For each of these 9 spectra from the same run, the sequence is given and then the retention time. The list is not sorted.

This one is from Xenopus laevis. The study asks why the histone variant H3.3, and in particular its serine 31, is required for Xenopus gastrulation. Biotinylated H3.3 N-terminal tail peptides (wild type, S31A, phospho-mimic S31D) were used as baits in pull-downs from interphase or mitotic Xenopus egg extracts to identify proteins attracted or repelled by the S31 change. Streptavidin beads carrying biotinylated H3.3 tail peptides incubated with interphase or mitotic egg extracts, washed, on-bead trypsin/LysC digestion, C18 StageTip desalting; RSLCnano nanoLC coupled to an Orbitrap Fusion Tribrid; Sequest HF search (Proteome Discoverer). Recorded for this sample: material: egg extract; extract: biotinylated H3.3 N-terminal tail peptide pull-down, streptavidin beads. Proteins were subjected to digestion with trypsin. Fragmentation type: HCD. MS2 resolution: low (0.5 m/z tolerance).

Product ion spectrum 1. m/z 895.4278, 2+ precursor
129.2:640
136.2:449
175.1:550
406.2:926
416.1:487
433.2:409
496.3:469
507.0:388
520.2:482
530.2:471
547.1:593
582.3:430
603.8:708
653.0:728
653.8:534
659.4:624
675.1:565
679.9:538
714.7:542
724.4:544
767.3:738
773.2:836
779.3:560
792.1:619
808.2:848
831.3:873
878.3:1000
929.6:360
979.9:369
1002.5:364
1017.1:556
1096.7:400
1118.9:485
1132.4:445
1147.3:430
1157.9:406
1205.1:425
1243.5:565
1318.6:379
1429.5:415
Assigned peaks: 773.2: b6; 547.1: y5; 675.1: y6; 1243.5: b11; 1017.1: y10; 724.4: y13++; 1132.4: y11; 433.2: y4; 1318.6: y12
Call: GREEWDSAALQNANTK
P(correct): 99%
Eluted at 27.4 min

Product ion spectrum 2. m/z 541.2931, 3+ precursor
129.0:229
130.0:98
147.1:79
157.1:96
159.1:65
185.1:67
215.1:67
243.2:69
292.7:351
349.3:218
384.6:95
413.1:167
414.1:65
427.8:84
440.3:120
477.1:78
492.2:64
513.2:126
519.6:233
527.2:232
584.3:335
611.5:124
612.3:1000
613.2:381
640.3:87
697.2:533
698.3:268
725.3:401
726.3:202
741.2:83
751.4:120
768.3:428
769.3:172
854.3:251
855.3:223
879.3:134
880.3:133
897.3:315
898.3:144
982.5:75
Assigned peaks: 612.3: b6; 697.2: y6; 768.3: y7; 725.3: b7; 613.2: b6 M+1; 584.3: y11++ or a6; 897.3: y8; 698.3: y6 M+1; 854.3: b8; 527.2: y4; 129.0: y1-H2O; 349.3: y6++; 726.3: b7 M+1; 769.3: y7 M+1; 413.1: y3; 898.3: y8 M+1; 879.3: y8-H2O; 513.2: b5; 440.3: y8-H2O++; 157.1: a2; 384.6: y7++; 640.3: y5; 427.8: b8++; 147.1: y1; 982.5: b10; 185.1: b2; 414.1: y3 M+1; 492.2: b10++
Call: AIRDGVIEAGINHEK
P(correct): 99%
Eluted at 20.2 min

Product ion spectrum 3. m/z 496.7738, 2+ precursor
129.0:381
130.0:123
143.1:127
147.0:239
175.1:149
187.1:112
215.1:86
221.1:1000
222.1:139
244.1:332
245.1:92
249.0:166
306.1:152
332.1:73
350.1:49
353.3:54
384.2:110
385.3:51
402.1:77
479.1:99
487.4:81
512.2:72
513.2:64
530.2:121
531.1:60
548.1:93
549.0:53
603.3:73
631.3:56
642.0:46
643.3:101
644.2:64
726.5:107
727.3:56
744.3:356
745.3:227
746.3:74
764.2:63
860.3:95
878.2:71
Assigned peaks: 221.1: a2; 129.0: y1-H2O; 744.3: y7; 244.1: y2; 147.0: y1; 249.0: b2; 530.2: y5; 384.2: y4-H2O; 643.3: y6; 402.1: y4; 332.1: b3-H2O; 512.2: y5-H2O; 631.3: b6-NH3; 350.1: b3
Call: TFTIQGTPK
P(correct): 99%
Eluted at 28.5 min

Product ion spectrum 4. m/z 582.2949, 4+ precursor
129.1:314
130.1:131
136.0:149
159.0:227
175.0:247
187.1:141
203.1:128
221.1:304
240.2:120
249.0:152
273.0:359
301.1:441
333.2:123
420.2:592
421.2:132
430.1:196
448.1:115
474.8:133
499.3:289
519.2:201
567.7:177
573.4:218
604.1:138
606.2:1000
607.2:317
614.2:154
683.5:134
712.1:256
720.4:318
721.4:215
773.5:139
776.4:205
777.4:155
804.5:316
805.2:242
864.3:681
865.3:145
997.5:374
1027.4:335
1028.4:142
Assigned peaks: 606.2: y6; 420.2: y4; 997.5: b20++; 607.2: y6 M+1; 804.5: b16++; 221.1: a2; 712.1: b14++ or b22-H2O+++; 175.0: y1; 573.4: b11++; 776.4: y8; 519.2: y5; 249.0: b2; 136.0: Imm-Y; 683.5: b13++; 421.2: y4 M+1; 333.2: y3
Call: TFYKAPSVHGGYGGQGISVSSAR
P(correct): 99%
Eluted at 35.8 min

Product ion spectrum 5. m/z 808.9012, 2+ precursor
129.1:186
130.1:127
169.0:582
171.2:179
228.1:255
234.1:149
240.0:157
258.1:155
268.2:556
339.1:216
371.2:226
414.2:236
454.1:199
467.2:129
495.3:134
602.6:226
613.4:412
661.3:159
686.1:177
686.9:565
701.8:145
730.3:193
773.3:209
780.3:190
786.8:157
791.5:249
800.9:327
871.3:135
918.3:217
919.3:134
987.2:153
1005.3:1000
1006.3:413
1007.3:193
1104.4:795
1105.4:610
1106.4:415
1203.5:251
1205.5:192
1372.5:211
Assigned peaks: 1005.3: y9; 1104.4: y10; 1105.4: y10 M+1; 1006.3: y9 M+1; 800.9: p-NH3++; 228.1: b3-H2O; 1203.5: y11; 414.2: b5; 602.6: y11++; 371.2: y3; 918.3: y8; 730.3: y6; 129.1: y1-H2O; 234.1: y2; 495.3: b6-H2O; 919.3: y8 M+1; 467.2: y4-NH3
Call: SSAPAVVSSTDMLHSK
P(correct): 99%
Eluted at 34.3 min

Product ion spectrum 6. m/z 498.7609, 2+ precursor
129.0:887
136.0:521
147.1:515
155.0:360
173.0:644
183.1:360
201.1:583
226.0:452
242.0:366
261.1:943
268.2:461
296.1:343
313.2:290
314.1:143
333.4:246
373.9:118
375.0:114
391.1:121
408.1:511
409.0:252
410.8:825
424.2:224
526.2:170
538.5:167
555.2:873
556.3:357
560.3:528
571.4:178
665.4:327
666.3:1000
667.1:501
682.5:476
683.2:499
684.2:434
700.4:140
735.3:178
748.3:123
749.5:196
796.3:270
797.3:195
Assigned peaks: 261.1: y2; 129.0: y1-H2O; 555.2: y4; 173.0: a2; 201.1: b2; 147.1: y1; 408.1: y3; 683.2: y5; 556.3: y4 M+1; 296.1: b3-H2O; 796.3: y6; 314.1: b3; 391.1: y3-NH3
Call: EAIQFFNK
P(correct): 99%
Eluted at 47.9 min

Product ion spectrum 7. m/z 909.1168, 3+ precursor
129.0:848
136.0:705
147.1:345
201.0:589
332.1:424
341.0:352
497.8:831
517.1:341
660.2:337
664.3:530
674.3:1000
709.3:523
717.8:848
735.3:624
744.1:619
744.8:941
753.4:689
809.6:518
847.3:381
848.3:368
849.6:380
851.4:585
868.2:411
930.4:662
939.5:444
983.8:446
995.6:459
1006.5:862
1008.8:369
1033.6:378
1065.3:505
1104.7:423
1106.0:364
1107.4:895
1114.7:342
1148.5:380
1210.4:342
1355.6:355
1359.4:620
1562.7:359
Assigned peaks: 674.3: b11++; 1107.4: y11; 1006.5: y10; 717.8: b12++; 129.0: y1-H2O; 497.8: b8++; 753.4: b13++; 735.3: y7; 664.3: y6; 1065.3: y20++; 939.5: b17++; 332.1: y3; 847.3: b7; 1008.8: y19++; 341.0: a3; 147.1: y1; 1210.4: b10; 1114.7: y21++; 517.1: y5
Call: [Gln->pyro-Glu]-QWAEVLHFTDHSALTTGLAFGQNAK
P(correct): 99%
Eluted at 111.4 min

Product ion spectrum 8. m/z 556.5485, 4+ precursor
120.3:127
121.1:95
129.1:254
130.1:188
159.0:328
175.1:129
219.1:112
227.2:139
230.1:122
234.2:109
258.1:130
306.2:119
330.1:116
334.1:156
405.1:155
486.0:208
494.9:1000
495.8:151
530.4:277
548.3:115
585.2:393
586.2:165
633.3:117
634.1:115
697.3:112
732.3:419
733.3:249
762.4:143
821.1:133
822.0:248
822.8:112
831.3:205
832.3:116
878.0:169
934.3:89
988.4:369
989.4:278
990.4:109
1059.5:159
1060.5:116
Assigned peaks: 494.9: y9++; 732.3: b6; 585.2: b5; 988.4: y9; 159.0: Imm-W; 989.4: y9 M+1; 530.4: y10++; 733.3: b6 M+1; 486.0: b4 or y9-H2O++; 831.3: b7 or b14++; 586.2: b5 M+1; 1059.5: y10; 762.4: y7; 258.1: b2; 230.1: a2; 633.3: y6; 1060.5: y10 M+1; 330.1: y9+++; 697.3: y12++; 234.2: y2
Call: KEDLVFVFWAPEEASLKSK
P(correct): 99%
Eluted at 84.7 min

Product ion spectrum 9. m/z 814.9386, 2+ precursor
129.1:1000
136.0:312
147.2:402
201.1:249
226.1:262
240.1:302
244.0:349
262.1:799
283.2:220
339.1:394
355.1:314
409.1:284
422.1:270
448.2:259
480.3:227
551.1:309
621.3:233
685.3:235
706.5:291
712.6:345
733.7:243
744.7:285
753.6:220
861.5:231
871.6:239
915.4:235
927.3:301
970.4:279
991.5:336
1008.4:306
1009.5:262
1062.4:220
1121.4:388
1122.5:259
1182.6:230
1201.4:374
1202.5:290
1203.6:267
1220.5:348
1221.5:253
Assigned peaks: 129.1: y1-H2O; 262.1: y2 or b3; 147.2: y1; 1121.4: y10; 1220.5: y11; 991.5: y9-NH3; 1008.4: y9; 409.1: b4; 422.1: y8-H2O++; 1122.5: y10 M+1; 448.2: y4; 1221.5: y11 M+1; 621.3: b6; 861.5: y8; 480.3: a5
Call: GFGFVLFKDAVSVDK
P(correct): 99%
Eluted at 84.9 min